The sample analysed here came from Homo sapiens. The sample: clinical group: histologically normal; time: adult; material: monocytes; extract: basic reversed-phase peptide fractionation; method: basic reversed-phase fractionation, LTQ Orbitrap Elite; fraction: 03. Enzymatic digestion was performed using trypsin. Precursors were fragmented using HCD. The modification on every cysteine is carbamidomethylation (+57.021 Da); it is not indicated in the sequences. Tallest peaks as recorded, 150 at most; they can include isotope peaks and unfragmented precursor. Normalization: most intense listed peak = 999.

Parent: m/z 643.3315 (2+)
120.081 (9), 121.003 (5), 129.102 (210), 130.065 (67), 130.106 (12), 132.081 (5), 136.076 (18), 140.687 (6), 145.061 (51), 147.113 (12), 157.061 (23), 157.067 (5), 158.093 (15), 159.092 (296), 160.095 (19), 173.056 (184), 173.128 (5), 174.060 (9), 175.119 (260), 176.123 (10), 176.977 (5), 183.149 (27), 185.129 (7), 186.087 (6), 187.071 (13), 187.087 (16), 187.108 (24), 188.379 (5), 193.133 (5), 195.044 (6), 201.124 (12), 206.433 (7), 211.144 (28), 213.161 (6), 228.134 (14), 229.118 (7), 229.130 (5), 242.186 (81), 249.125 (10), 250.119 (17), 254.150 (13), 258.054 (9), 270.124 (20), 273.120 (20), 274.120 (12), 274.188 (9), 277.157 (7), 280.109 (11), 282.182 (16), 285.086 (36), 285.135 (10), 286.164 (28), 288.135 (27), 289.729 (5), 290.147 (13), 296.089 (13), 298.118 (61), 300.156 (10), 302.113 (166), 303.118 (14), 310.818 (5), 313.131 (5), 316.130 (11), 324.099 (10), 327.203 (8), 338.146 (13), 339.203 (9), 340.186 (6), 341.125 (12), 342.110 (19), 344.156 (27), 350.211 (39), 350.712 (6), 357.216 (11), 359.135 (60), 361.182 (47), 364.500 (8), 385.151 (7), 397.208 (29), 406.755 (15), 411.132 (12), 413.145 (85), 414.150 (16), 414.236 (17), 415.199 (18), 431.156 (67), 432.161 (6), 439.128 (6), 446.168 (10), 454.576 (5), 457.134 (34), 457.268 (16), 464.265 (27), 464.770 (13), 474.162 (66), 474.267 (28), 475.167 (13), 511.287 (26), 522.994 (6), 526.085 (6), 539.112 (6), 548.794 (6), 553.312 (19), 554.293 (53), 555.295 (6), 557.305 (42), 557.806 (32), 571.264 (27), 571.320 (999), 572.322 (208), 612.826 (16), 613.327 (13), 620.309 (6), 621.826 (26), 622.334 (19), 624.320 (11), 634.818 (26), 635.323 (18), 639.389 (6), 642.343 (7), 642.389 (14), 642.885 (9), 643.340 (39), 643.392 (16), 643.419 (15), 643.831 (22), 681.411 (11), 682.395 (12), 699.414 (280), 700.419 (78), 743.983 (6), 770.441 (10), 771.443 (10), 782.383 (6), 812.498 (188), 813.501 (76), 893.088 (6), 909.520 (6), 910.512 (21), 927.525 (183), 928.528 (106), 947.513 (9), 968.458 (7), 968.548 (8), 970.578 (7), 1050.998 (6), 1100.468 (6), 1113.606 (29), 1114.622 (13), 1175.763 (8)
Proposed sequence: [+43.0058]-EWDLKPIADR
Confidence: almost certain
Mods: carbamylation on the N-terminus
Formula: C57H88N16O18
Error: +1.7 ppm
Bond coverage: 9 of 9
Protein: Delta-1-pyrroline-5-carboxylate dehydrogenase, mitochondrial (ALDH4A1, P30038)
Organism: Homo sapiens
Order not fixed by the main ion series: none
Peak identities:
175.119 y1
290.147 y2
361.182 y3
474.267 y4
571.320 y5
286.164 y5(2+)
699.414 y6
350.211 y6(2+)
812.498 y7
406.755 y7(2+)
927.525 y8
464.265 y8(2+)
1113.606 y9
557.305 y9(2+)
173.056 b1
359.135 b2
474.162 b3
158.093 y1-17
273.120 y2-17
344.156 y3-17
553.312 y5-18
554.293 y5-17
277.157 y5-18(2+)
909.520 y8-18
548.794 y9-17(2+)
341.125 b2-18
145.061 a1
446.168 a3
634.818 precursor-17(2+)
183.149 internal-PI-28
185.129 internal-IA
187.071 internal-AD
201.124 internal-DL-28
211.144 internal-PI
229.118 internal-DL
242.186 internal-LK
274.120 internal-WD-28
282.182 internal-PIA
300.156 internal-IAD
302.113 internal-WD
357.216 internal-DLK
397.208 internal-PIAD
415.199 internal-WDL
159.092 imm(W)
160.095 imm(W) 13C
174.060 b1 13C
176.123 y1 13C
303.118 internal-WD 13C
350.712 y6(2+) 13C
464.770 y8(2+) 13C
475.167 b3 13C
555.295 y5-17 13C
557.806 y9(2+) 13C
572.322 y5 13C
635.323 precursor-17(2+) 13C
700.419 y6 13C
813.501 y7 13C
928.528 y8 13C